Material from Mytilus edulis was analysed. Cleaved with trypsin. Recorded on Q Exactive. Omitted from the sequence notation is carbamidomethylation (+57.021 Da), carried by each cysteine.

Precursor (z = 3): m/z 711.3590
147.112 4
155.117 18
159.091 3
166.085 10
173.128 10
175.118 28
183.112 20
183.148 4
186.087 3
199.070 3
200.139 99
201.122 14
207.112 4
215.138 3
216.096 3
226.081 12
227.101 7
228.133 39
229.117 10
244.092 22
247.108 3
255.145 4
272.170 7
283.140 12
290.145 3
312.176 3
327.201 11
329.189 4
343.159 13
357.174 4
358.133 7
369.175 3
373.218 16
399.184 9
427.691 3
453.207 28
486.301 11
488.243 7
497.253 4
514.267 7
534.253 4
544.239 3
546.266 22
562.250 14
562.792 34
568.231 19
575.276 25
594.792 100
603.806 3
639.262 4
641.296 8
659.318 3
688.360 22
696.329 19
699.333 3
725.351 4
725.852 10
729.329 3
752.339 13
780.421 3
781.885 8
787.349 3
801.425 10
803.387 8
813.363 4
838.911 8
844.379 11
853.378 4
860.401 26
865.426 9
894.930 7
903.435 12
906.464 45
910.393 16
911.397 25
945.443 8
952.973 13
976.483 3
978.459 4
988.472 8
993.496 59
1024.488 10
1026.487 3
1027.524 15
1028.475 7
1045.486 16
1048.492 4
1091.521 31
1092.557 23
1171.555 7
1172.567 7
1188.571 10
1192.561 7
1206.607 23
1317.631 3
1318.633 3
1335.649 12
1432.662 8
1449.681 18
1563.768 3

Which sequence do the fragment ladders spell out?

Precursor m/z = 711.3590, charge = 3+, neutral mass = 2131.055 Da.

y series, read from the C-terminus, beginning at water plus a proton (19.018):
y1 175.118: +156.100 = R
y2 290.145: +115.027 = D
y3 453.207: +163.062 = Y
y4 568.231: +115.024 = D
y5 696.329: +128.098 = K
y7 906.464: +210.135 = a gap that fits L/I + P (order open)
y8 993.496: +87.032 = S
y9 1092.557: +99.061 = V
y10 1206.607: +114.050 = N
y11 1335.649: +129.042 = E
y12 1449.681: +114.032 = N
Gap between the last y ion and the whole peptide (MH+): 682.38 = a gap, left open

b ions read from the N-terminal end; the starting point is a proton (1.007):
b2 228.133: +227.126 = a gap that fits A + R, or L/I + N, or Q + V (order open)
b3 327.201: +99.068 = V

b 327.201 plus y 1449.681 differs from the neutral mass plus two protons by 356.19 = a gap, left open

Partial sequence: {227.126}V{356.19}NENVS{210.135}KDYDR.

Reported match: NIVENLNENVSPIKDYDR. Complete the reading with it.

227.126 Da is NI, whose residues add up to 227.127.
356.19 Da is ENL, whose residues add up to 356.170.
210.135 Da is PI, whose residues add up to 210.137.
The whole peptide comes to 2131.055 Da, against 2131.055 measured.

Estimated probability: 0.99
Peak assignments: {"y1+": 175.118, "a2+": 200.139, "b2+": 228.133, "y2+": 290.145, "b3+": 327.201, "int. VEN": 343.159, "int. ENL": 357.174, "int. NEN": 358.133, "y3+": 453.207, "y8-H2O++": 488.243, "y8++": 497.253, "y4+": 568.231, "y10++": 603.806, "y11-H2O++": 659.318, "y5+": 696.329, "y12++": 725.351, "y13++": 781.885, "y14++": 838.911, "y15++": 903.435, "y7+": 906.464, "y16++": 952.973, "y8+": 993.496, "y9+": 1092.557, "y10+": 1206.607, "y11-H2O+": 1317.631, "y11-NH3+": 1318.633, "y11+": 1335.649, "y12-NH3+": 1432.662, "y12+": 1449.681}